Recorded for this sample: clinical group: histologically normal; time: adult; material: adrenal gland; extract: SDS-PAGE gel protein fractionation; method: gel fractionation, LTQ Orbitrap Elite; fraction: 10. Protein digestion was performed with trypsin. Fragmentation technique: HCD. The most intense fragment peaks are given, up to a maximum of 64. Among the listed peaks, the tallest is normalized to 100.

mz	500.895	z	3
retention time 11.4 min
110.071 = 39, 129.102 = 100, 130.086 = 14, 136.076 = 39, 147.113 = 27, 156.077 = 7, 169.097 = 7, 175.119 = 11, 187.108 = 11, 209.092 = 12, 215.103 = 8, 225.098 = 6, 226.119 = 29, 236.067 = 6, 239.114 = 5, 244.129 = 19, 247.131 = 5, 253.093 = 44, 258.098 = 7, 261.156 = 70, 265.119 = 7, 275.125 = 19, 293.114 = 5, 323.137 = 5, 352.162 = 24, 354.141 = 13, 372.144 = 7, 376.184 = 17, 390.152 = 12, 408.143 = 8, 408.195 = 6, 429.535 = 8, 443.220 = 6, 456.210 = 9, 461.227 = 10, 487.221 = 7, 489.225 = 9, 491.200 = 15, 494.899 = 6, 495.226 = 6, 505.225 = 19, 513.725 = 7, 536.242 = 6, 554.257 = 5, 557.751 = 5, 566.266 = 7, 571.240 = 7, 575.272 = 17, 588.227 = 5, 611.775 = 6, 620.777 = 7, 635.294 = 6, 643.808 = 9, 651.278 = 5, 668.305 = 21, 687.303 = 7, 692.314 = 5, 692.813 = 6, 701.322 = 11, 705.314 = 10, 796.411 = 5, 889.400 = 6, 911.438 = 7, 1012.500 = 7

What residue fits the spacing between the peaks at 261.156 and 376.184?
For a gap of 115.028, the match is asparagine (N) with deamidation, with residue mass 115.027.

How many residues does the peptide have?
12 residues long.

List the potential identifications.
VDHHTDKYEN[Deamidated]NK
Probability: 98%
Lower-ranked matches: nothing close

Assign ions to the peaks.
Imm-H at 110.071, y_1-H2O at 129.102, y_1-NH3 at 130.086, Imm-Y at 136.076, y_1 at 147.113, a_2 at 187.108, b_2 at 215.103, internal-DH-CO at 225.098, internal-HT at 239.114, y_2-NH3 at 244.129, internal-HH-CO at 247.131, internal-DH at 253.093, y_2 at 261.156, internal-YE-CO at 265.119, internal-HH at 275.125, internal-YE at 293.114, b_3 at 352.162, internal-HTD at 354.141, y_3 at 376.184, internal-DHH at 390.152, internal-YEN[Deamidated] at 408.143, b_7-H2O 2+ at 408.195, y_7 2+ at 456.210, a_4 at 461.227, y_4-H2O at 487.221, b_4 at 489.225, internal-DHHT at 491.200, precursor-H2O 3+ at 494.899, precursor-NH3 3+ at 495.226, y_4 at 505.225

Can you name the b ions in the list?
b2, b3 and b4.

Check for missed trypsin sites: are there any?
1 missed, following K7.

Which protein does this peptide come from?
Coagulation factor XIII A chain (F13A1, P00488), residues 63 to 74.

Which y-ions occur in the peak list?
y1, y2, y3, y4 and y7.